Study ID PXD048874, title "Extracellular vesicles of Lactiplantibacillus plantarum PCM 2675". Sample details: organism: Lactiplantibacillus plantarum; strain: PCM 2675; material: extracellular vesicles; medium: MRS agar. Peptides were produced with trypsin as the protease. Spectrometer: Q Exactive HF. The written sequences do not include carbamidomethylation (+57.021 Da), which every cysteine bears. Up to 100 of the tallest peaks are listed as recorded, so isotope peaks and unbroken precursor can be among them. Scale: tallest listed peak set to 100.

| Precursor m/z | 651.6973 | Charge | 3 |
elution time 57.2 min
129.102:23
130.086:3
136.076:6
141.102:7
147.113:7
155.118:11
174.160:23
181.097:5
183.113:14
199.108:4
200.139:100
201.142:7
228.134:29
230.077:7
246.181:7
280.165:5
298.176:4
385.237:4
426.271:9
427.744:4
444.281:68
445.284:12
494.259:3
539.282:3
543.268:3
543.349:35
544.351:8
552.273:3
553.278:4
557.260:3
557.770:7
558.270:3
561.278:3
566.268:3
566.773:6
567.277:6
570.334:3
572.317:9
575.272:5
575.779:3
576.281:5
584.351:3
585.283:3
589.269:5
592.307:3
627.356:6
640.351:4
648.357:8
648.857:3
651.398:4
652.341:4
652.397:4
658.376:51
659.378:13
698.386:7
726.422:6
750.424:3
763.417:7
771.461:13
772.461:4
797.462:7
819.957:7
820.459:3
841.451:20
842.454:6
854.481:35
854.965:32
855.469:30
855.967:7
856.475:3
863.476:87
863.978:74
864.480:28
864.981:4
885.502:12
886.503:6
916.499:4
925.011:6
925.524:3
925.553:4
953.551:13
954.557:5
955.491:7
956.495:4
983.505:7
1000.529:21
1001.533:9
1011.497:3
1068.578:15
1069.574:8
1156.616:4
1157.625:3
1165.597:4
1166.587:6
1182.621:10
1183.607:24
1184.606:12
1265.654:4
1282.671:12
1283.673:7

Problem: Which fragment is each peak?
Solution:
y1-H2O+: 129.102
y1-NH3+: 130.086
y1+: 147.113
int. PT-H2O: 181.097
int. PT: 199.108
a2+: 200.139
a2+ isotope: 201.142
b2+: 228.134
int. DN: 230.077
y2+: 246.181
int. VPT-H2O: 280.165
int. VPT: 298.176
y4-H2O+: 426.271
b8++: 427.744
y4+: 444.281
y4+ isotope: 445.284
y5+: 543.349
y5+ isotope: 544.351
b5+: 584.351
b12++: 648.357
b12++ isotope: 648.857
y6+: 658.376
y6+ isotope: 659.378
b6+: 698.386
y14++: 763.417
y7+: 771.461
y7+ isotope: 772.461
b7+: 797.462
y15++: 819.957
y15++ isotope: 820.459
b8+: 854.481
y16-NH3++: 854.965
y16-NH3++ isotope: 855.469
y16-NH3++ 2nd isotope: 855.967
y16-NH3++ 3rd isotope: 856.475
y16++: 863.476
y16++ isotope: 863.978
y16++ 2nd isotope: 864.480
y16++ 3rd isotope: 864.981
y8+: 885.502
y8+ isotope: 886.503
a9+: 925.553
b9+: 953.551
b9+ isotope: 954.557
y9-NH3+: 983.505
y9+: 1000.529
y9+ isotope: 1001.533
b10+: 1068.578
b10+ isotope: 1069.574
y11+: 1156.616
y11+ isotope: 1157.625
b11-NH3+: 1165.597
b11+: 1182.621

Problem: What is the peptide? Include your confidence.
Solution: NISLRNVGVDNLDVPTVK
Match probability: 0.99

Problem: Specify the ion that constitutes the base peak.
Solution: That peak, m/z 200.139, is a2+: the first 2 residues (NI), charge 1+, minus CO.

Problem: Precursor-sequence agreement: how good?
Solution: Referenced to the computed m/z of 651.6970, the error is +0.5 ppm.

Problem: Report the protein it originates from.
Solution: D-lactate dehydrogenase (P26298, Lactiplantibacillus pentosus), residues 72 to 89 (other genes whose proteins hold it: 2).

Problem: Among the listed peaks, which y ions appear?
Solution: y1, y2, y4, y5, y6, y7, y8, y9, y11, y14, y15 and y16.